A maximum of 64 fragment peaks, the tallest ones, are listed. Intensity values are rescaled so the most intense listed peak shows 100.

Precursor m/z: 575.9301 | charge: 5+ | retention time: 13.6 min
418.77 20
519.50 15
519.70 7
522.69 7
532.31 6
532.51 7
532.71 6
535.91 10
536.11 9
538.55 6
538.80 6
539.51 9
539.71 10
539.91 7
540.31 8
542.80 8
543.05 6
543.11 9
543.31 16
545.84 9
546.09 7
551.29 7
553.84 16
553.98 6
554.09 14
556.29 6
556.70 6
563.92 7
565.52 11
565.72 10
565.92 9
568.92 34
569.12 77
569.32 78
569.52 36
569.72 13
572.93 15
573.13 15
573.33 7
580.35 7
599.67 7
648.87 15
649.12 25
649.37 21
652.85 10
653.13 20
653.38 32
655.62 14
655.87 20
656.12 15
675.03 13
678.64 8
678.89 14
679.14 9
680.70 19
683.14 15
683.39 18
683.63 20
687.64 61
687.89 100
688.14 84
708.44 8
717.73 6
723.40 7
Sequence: KQSQRTAVRNKIKEENEKKKGKTF
P(correct): 60%
Could also be: something else (confidence 40%)
Interpreted peaks: 418.77: y7^2; 540.31: y9^2; 580.35: y5; 599.67: b15^3; 649.37: b11^2; 680.70: b17^3; 708.44: y6; 723.40: b18^3

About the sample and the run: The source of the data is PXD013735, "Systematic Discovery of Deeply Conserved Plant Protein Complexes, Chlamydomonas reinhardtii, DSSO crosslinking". The sample under study is from Chlamydomonas reinhardtii. Co-fractionation and crosslinking mass spectrometry to discover conserved protein complexes in Chlamydomonas reinhardtii. A native cell extract was separated by size exclusion chromatography. Each fraction was crosslinked with DSSO and digested with trypsin or chymotrypsin, and each digest was run twice. Conditions of this sample: run type: fraction series; strain: UTEX 90; material: whole-cell native extract; treatment: DSSO crosslinking (0.5 mM, 1 hour); extract: size exclusion chromatography fraction of native extract; fraction: SEC fraction 15. Digestion was done with chymotrypsin. Spectra were acquired by CID fragmentation; the instrument was Orbitrap Fusion Lumos.